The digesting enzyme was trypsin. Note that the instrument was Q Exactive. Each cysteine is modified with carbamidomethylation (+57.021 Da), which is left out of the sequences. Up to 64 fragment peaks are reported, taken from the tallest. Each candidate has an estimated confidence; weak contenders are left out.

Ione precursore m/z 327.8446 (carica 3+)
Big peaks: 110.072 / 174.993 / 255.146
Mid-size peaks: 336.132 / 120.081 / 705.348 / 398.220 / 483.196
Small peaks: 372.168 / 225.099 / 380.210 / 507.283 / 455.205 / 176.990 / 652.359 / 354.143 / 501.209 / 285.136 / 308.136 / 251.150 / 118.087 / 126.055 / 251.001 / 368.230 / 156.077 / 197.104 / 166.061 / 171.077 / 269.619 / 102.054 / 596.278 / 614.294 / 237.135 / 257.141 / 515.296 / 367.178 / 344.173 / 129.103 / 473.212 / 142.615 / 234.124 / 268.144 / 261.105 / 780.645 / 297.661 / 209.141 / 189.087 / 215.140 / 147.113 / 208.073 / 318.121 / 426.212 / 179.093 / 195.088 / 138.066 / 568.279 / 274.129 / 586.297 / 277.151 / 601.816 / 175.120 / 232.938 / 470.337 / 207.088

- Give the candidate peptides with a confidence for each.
  LESHFIHV [99%]

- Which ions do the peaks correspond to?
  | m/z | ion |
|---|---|
| 110.072 | imm(H) |
| 255.146 | y2 |
| 336.132 | internal ESH-H2O |
| 120.081 | imm(F) |
| 398.220 | internal HFI |
| 372.168 | internal SHF |
| 652.359 | y5 |
| 354.143 | internal ESH |
| 501.209 | internal ESHF |
| 118.087 | y1 |
| 368.230 | y3 |
| 102.054 | imm(E) |
| 596.278 | b5-H2O |
| 614.294 | b5 |
| 237.135 | y2-H2O |
| 515.296 | y4 |
| 215.140 | a2 |
| 586.297 | a5 |

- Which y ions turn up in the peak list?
  y1, y2, y3, y4 and y5.

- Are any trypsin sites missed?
  The peptide contains none.

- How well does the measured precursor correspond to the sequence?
  By calculation the m/z is 327.8433, which means an error of +4.1 ppm.